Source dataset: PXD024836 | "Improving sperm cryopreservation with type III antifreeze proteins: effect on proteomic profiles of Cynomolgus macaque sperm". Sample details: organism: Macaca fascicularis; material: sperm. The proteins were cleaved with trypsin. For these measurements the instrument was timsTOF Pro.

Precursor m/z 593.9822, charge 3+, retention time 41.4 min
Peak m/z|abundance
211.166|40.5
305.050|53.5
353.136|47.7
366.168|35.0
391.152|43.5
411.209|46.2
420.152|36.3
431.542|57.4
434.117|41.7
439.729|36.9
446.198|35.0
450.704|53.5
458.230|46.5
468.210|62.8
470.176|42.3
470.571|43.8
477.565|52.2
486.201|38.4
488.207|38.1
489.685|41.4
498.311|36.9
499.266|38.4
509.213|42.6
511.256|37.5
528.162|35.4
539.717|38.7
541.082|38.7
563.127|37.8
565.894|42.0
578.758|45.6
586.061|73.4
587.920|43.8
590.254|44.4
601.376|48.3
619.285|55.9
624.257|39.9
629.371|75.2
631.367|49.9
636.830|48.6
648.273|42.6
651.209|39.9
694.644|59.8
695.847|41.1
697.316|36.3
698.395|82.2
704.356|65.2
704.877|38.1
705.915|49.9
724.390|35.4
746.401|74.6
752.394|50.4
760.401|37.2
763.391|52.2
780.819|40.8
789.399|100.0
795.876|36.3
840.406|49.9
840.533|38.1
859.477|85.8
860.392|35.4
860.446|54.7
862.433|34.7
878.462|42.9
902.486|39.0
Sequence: YVRPIC[Carbamidomethyl]LPGTDYVVK 90%
Modifications: carbamidomethylation on C6
Elemental formula: C82H130N20O22S
Error: -7.9 ppm
Share of listed intensity explained: 19%
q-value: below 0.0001
Neutral mass: 1778.925 Da
Order not shown by the fragments: Y1-I5, P8-G9, T10-D11, Y12-K15
Peak labels:
* 439.729 = y8(2+)
* 499.266 = b4-NH3
* 601.376 = a5
* 629.371 = b5
* 636.830 = b11(2+)
* 724.390 = y6
* 763.391 = y7-H2O
* 789.399 = b6
* 860.446 = y8-H2O
* 878.462 = y8
* 902.486 = b7